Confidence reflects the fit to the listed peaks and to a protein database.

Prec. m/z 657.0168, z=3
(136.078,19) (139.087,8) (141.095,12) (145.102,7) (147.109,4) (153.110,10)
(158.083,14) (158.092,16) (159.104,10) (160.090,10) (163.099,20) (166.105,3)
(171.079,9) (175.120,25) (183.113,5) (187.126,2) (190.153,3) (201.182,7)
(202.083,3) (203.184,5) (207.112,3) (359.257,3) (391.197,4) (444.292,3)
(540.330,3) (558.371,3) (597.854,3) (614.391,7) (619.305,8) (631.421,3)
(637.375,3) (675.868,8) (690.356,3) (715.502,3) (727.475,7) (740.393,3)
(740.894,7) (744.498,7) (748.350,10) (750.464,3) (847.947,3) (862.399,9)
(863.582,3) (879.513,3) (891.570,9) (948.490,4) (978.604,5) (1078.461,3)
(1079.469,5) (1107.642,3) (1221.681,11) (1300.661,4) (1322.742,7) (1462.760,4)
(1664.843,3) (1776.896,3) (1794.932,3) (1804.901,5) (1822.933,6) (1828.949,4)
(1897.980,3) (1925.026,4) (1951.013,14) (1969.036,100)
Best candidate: [iTRAQ8plex]-RIGIFSENEEVTDR 99%
Elemental formula: C77[13C]7H137N24[15N]O29 | Precursor mass error: +3.4 ppm | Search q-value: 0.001 | From protein: Sarcoplasmic/endoplasmic reticulum calcium ATPase 1 (Atp2a1, Q8R429) | Protein positions: 638-651 | Measured neutral mass: 1968.029 Da
Fragment annotation: 158.092 is y1-NH3 | 175.120 is y1 | 391.197 is y3 | 614.391 is b3-NH3 | 619.305 is y5 | 631.421 is b3 | 675.868 is b9^2 | 727.475 is b4-NH3 | 740.393 is b10^2 | 744.498 is b4 | 748.350 is y6 | 862.399 is y7 | 863.582 is a5 | 891.570 is b5 | 978.604 is b6 | 1078.461 is y9 | 1107.642 is b7 | 1221.681 is b8 | 1462.760 is b10-NH3 | 1776.896 is b13-H2O | 1794.932 is b13 | 1969.036 is precursor

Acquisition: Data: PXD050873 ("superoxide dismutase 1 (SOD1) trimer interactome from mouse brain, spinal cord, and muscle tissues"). Species sampled: Mus musculus. The proteins had been digested by trypsin. Mass spectrometer: 5800 TOF/TOF.